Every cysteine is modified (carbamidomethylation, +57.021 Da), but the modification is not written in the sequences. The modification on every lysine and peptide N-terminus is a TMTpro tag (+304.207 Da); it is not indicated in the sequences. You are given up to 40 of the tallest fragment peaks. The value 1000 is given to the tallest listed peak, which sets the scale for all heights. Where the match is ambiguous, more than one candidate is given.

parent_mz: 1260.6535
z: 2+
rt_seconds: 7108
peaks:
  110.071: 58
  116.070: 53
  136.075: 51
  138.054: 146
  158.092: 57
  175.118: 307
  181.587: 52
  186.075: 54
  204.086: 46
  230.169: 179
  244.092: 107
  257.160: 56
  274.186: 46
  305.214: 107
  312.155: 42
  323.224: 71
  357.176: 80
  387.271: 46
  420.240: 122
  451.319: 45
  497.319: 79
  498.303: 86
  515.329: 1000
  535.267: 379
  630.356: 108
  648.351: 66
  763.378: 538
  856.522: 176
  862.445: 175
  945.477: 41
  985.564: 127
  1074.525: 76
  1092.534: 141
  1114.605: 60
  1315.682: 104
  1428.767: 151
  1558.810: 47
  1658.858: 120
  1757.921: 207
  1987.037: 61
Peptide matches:
#1 DDLDVTELSNEELLDQLVR - 99%
Modified residues: only the fixed ones; Formula: C101[13C]7H179N25[15N]2O41; Mass error: -0.1 ppm; Explained intensity: 83%; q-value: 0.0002; Source protein: Lamina-associated polypeptide 2, isoforms alpha/zeta (Tmpo, Q61033); Location: 107-125; Precursor neutral mass: 2519.292 Da
Explained peaks: 515.33 [y4], 763.38 [b4], 535.27 [b2], 175.12 [y1], 1757.92 [y15], 856.52 [y7], 862.45 [b5], 1428.77 [y12], 1092.53 [b7], 985.56 [y8], 420.24 [b1], 1658.86 [y14], 630.36 [y5], 244.09 [int(NE)], 305.21 [tag ion], 1315.68 [y11], 498.30 [y4-NH3], 357.18 [int(LDQ)], 497.32 [y4-H2O], 1074.53 [b7-H2O], 648.35 [b3], 1114.61 [y9], 158.09 [y1-NH3], 257.16 [y2-NH3], 274.19 [y2], 387.27 [y3], 945.48 [b6-H2O]

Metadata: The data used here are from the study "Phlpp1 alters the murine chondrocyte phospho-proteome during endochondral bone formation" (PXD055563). Species of origin: Mus musculus. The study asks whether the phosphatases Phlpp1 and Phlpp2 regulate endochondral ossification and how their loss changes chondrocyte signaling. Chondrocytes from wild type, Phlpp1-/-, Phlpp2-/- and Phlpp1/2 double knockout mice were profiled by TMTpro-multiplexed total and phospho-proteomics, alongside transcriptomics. The sample: material: chondrocytes; extract: total protein (unenriched); fraction: 01. Proteins were digested with trypsin. MS instrument: Orbitrap Fusion Lumos.